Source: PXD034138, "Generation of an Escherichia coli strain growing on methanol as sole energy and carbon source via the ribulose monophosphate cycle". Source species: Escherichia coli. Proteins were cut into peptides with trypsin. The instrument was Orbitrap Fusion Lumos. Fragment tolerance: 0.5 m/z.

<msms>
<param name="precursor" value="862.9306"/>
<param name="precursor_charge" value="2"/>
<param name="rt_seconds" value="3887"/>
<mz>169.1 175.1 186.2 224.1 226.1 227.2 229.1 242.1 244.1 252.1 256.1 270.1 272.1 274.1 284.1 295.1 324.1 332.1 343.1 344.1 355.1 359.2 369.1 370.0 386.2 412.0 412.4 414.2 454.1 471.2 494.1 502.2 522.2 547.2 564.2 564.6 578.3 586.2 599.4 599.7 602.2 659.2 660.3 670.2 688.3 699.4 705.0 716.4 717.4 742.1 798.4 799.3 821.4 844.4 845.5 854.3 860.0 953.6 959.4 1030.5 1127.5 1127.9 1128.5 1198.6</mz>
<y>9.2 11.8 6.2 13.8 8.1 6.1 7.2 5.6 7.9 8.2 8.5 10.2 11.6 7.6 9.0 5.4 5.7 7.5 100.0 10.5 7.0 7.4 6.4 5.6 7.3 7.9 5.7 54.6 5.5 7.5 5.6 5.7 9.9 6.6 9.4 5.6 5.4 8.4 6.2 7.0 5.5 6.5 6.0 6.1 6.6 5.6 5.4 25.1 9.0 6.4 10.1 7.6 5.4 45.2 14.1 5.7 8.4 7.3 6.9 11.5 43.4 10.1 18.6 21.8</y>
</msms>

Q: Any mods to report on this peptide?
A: Yes, as follows: cyclisation to pyroglutamate on the N-terminus and carbamidomethylation on C2.

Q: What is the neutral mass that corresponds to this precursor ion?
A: 1723.847 Da, i.e. (m/z − 1.00728) × 2.

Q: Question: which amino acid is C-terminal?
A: R, arginine.

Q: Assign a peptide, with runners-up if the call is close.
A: [Gln->pyro-Glu]-QC[Carbamidomethyl]AALAPADKGHYLAR
ID confidence: near certain
Could also be: none in contention

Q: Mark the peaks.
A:
175.1,y1
229.1,y2-NH3
244.1,a2
272.1,b2
343.1,b3
359.2,y3
386.2,a4
414.2,b4
522.2,y4
564.2,y10^2
659.2,y5
699.4,y6-NH3
716.4,y6
717.4,y6 isotope
798.4,y15-H2O^2
844.4,y7
845.5,y7 isotope
959.4,y8
1030.5,y9
1127.5,y10
1198.6,y11

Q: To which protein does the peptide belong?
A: Ferrichrome outer membrane transporter/phage receptor (fhuA, P06971), residues 361 to 376.

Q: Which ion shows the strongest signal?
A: m/z 343.1 corresponds to b3, i.e. the first 3 residues (QCA), charge 1+.

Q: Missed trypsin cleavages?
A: Yes: after K10 (1 in all).

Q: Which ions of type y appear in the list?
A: y1, y3, y4, y5, y6, y7, y8, y9, y10 and y11.